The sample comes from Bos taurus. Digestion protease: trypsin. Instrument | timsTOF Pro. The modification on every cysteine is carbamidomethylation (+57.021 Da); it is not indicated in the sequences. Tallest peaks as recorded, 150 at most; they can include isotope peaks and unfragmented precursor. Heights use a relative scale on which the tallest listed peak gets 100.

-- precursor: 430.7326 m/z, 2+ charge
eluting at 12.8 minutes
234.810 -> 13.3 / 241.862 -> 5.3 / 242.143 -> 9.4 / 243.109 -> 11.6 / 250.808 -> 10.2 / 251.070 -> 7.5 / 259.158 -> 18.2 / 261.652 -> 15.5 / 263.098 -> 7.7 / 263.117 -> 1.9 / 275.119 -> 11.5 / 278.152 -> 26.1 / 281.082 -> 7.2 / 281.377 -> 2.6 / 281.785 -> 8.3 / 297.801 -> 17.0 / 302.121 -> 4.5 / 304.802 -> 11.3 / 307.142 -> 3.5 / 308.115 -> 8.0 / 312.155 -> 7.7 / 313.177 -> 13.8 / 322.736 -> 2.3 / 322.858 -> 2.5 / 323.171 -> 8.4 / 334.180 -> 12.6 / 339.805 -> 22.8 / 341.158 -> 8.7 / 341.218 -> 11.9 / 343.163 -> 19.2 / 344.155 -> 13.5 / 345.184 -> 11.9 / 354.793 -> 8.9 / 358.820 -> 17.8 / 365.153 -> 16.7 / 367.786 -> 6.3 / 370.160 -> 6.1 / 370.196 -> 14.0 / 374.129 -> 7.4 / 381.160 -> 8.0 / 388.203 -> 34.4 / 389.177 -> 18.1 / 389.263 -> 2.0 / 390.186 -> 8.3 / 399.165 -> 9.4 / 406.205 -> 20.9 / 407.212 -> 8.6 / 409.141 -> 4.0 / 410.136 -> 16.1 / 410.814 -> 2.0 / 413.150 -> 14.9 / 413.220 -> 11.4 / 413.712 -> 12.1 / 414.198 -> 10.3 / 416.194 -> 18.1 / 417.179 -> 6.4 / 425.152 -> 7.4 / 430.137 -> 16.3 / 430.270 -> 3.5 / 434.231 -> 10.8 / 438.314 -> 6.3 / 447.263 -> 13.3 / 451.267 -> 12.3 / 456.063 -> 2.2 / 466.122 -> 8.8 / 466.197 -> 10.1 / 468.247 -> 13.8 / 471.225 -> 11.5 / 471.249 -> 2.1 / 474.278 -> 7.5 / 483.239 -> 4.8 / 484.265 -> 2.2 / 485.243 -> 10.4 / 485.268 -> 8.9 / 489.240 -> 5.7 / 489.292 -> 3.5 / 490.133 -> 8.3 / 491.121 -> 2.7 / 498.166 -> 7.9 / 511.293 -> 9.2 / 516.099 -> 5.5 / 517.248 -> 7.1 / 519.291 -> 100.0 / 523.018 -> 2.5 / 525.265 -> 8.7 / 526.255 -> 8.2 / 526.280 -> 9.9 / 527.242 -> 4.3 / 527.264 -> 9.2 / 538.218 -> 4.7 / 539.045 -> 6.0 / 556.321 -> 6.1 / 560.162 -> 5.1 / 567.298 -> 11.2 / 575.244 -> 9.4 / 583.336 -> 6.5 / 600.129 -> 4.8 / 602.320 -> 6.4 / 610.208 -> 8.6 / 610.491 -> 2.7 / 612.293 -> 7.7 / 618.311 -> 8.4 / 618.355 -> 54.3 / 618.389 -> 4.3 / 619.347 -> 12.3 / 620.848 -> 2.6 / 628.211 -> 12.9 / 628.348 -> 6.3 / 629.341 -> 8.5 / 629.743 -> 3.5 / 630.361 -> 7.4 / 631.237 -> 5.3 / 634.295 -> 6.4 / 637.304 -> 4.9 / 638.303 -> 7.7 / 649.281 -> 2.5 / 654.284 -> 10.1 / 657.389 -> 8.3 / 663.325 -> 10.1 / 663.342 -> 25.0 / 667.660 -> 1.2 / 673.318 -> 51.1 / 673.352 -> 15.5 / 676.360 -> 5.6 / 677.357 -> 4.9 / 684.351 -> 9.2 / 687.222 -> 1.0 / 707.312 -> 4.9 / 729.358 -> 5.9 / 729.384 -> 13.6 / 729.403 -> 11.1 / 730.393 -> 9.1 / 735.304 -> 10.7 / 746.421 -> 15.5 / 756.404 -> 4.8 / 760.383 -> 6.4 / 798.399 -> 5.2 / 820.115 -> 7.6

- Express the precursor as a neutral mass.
  859.451 Da, i.e. (m/z − 1.00728) × 2.

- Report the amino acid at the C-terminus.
  Lysine, K.

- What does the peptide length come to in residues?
  Residue count: 7.

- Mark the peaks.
  243.109 b2, 278.152 y2, 389.177 y3-NH3, 406.205 y3, 407.212 y3 isotope, 519.291 y4, 618.355 y5, 729.403 y6-NH3, 746.421 y6

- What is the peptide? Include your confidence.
  * NQVIQMK, 99%

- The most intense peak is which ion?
  m/z 519.291 represents y4, namely the last 4 residues (IQMK), charge 1+.

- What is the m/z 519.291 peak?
  Identity of m/z 519.291: y4 - the last 4 residues (IQMK), charge 1+.

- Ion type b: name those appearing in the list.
  b2.